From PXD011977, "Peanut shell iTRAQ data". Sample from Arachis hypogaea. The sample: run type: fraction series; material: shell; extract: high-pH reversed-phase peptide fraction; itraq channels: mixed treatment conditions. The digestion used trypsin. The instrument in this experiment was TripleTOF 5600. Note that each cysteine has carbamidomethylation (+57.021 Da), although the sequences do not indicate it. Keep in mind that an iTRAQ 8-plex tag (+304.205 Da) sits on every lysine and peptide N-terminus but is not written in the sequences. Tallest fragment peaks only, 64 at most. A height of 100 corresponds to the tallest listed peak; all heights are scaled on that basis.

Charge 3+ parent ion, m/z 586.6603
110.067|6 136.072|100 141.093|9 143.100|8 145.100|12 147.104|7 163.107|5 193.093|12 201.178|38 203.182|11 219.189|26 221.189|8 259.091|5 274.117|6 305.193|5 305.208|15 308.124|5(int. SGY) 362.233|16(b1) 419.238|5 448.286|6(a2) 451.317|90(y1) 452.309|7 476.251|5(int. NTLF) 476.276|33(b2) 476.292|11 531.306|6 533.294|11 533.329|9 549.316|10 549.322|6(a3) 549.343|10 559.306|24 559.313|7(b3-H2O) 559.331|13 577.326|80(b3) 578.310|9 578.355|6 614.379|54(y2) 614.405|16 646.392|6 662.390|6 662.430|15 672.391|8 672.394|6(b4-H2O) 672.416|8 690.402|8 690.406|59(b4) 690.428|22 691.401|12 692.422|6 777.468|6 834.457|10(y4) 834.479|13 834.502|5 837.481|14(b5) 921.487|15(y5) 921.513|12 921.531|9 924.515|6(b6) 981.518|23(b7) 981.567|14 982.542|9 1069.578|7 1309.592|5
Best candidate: GNTLFSGYYK
Assignment confidence: confident
Other candidates: none
Modified residues: only the fixed ones
Elemental formula: C68[13C]14H124N18[15N]2O22
Precursor mass error: -1.1 ppm
Explained intensity: 43%
Cleavages seen: 9 of 9
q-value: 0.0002
Neutral mass: 1756.959 Da
Residues whose order the peaks leave open: none